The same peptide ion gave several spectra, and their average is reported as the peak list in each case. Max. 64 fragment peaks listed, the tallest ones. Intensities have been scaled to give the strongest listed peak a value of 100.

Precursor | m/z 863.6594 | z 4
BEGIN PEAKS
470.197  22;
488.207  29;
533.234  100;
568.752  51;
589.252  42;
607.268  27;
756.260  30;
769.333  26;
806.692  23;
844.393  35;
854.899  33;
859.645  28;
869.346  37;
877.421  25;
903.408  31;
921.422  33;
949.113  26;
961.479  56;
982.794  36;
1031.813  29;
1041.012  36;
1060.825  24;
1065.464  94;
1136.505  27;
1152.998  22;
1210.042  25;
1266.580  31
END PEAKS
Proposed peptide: EAASFTSQVIIMNHPGQIGNGYAPVLDC(cam)HTSH
Chance of being right: 90%
Modifications: carbamidomethylation on C28
Molecular formula: C149H227N43O48S2
Monoisotopic mass: 3450.6085 Da
Protein match: Elongation factor 1-alpha (EF1A, Q41803)
Order not shown by the fragments: E1-A3, S7-Q8, M12-Y22, P24-V25, D27-H32
Fragment matches:
488.207: b5-H2O+
533.234: y9++
568.752: y10++
589.252: b6-H2O+
607.268: b6+
756.260: y6+
806.692: y22+++
844.393: y23+++
869.346: y7+
877.421: y24+++
903.408: b9-H2O+
921.422: b9+
949.113: y26+++
982.794: y27+++
1031.813: y28+++
1060.825: y29+++
1065.464: y9+
1136.505: y10+
1152.998: y21++

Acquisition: The biological source of the sample is Zea mays. MS2 fragmentation method: CID.